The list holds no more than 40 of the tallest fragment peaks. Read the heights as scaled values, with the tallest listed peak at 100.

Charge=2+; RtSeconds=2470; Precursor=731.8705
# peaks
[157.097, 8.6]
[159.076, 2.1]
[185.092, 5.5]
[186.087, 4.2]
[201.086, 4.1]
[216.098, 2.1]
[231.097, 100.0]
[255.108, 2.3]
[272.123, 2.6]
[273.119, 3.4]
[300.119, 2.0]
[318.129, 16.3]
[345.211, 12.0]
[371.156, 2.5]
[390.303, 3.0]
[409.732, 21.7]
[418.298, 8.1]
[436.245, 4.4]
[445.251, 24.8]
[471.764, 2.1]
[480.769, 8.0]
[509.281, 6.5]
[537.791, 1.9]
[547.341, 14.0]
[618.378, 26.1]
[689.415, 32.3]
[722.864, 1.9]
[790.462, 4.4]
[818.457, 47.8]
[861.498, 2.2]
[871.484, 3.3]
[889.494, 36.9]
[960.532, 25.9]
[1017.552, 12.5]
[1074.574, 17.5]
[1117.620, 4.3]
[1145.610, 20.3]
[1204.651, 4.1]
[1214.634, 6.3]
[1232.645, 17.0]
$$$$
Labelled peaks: {"y2": 231.097, "y3": 318.129, "b1": 418.298, "b2": 547.341, "b3": 618.378, "b4": 689.415, "b5": 818.457, "b6": 889.494, "b7": 960.532, "b8": 1017.552, "b9": 1074.574, "b10": 1145.610, "b11": 1232.645, "y3-H2O": 300.119, "y4-H2O": 371.156, "b6-H2O": 871.484, "b11-H2O": 1214.634, "a1": 390.303, "a5": 790.462, "a6": 861.498, "a10": 1117.620, "a11": 1204.651, "parent-H2O^2+": 722.864, "int SP-CO": 157.097, "int AS": 159.076, "int SP": 185.092, "int AGG": 186.087, "int EA": 201.086, "int GAS": 216.098, "int EAA": 272.123, "int GGAS": 273.119}
Top hit: (+304.21)-LEAAEAAGGASPD - 99%
Molecular formula: C55[13C]7H100N14[15N]2O24
Precursor mass error: -0.5 ppm
Protein match: Voltage-dependent calcium channel beta subunit-associated regulatory protein (CBARP, Q8N350)
Location: 386-398
Taxon: Homo sapiens

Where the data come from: The sample material stems from Homo sapiens. The sample was digested using trypsin. Instrument = Orbitrap Ascend; fragmentation = HCD.